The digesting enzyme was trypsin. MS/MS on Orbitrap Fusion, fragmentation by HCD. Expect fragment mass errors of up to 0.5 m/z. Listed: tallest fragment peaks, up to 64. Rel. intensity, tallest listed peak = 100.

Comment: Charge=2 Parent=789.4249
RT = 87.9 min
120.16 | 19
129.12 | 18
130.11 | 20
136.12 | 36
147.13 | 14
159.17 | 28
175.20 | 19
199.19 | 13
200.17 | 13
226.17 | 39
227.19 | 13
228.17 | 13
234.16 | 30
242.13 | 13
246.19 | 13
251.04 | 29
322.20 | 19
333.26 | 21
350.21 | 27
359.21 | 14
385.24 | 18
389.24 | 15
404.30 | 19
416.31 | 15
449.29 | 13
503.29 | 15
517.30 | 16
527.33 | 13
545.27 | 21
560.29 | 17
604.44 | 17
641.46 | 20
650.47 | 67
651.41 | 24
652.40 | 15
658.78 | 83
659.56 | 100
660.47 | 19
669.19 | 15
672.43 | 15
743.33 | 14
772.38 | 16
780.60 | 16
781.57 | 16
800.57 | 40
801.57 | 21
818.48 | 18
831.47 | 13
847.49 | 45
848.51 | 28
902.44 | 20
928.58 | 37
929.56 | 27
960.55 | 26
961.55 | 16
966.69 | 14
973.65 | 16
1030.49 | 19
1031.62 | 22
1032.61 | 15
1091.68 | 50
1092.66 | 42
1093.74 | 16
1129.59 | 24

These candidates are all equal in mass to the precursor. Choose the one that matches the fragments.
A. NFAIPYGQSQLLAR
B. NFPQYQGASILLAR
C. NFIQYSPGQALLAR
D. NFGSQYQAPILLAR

Which one? B, NFPQYQGASILLAR. In terms of matched b and y ions, the counts are 5 for A, 10 for B, 5 for C and 4 for D.

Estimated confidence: 0.99
Fragment annotation: y1 = 175.20; y2 = 246.19; y6 = 672.43; y7 = 743.33; y8 = 800.57; y9 = 928.58; y10 = 1091.68; y12(2+) = 658.78; b5 = 650.47; b7-17 = 818.48; a2 = 234.16; b3 or y3 = 359.21; p-18(2+) = 780.60; imm. F = 120.16; imm. Y = 136.12; b5 isotope = 651.41; y8 isotope = 801.57; y9 isotope = 929.56; y10 isotope = 1092.66